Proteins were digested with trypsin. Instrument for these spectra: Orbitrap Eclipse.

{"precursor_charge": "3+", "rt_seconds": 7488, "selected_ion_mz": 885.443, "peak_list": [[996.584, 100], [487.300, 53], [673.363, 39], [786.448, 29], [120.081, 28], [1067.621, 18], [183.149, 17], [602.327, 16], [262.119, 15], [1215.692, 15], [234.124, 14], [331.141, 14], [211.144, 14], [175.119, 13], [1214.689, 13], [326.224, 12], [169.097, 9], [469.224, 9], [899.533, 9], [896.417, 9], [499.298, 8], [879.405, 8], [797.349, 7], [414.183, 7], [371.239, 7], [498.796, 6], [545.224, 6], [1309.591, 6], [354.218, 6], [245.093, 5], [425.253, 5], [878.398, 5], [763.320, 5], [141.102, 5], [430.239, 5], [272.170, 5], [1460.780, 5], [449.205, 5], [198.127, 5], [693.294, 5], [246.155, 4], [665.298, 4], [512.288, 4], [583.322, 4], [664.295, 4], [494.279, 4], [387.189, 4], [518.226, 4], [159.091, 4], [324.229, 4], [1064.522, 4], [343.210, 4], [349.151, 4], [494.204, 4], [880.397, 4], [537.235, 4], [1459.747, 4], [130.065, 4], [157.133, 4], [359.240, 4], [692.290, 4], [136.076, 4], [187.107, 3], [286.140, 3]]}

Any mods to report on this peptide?
No modifications to list.

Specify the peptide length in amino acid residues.
Residue count: 26.

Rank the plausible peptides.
{"NFSYGLDVPAMGGMFAPLIADGALAR": "high"}

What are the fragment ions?
996.584 y(10), 487.300 y(5), 673.363 y(7), 786.448 y(8), 120.081 imm(F), 1067.621 y(11), 183.149 internal-PL-CO, 602.327 y(6), 262.119 b(2), 1215.692 y(12) isotope, 234.124 a(2), 331.141 b(3)-H2O, 211.144 internal-PL, 175.119 y(1), 1214.689 y(12), 169.097 internal-PA, 899.533 y(9), 896.417 b(8), 499.298 y(10)++ isotope, 797.349 b(7), 414.183 internal-PAMGG, 498.796 y(10)++, 545.224 internal-PAMGGM, 1309.591 b(13), 245.093 b(2)-NH3, 878.398 b(8)-H2O, 141.102 internal-PA-CO, 449.205 internal-YGLD, 246.155 y(2), 665.298 b(6)-NH3, 324.229 internal-PLI, 349.151 b(3), 494.204 b(4)-H2O, 359.240 y(3), 136.076 imm(Y), 286.140 internal-GLD

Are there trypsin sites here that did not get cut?
Missed sites: 0.

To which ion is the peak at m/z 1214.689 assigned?
The peak at m/z 1214.689 is y(12): the last 12 residues (FAPLIADGALAR), charge 1+.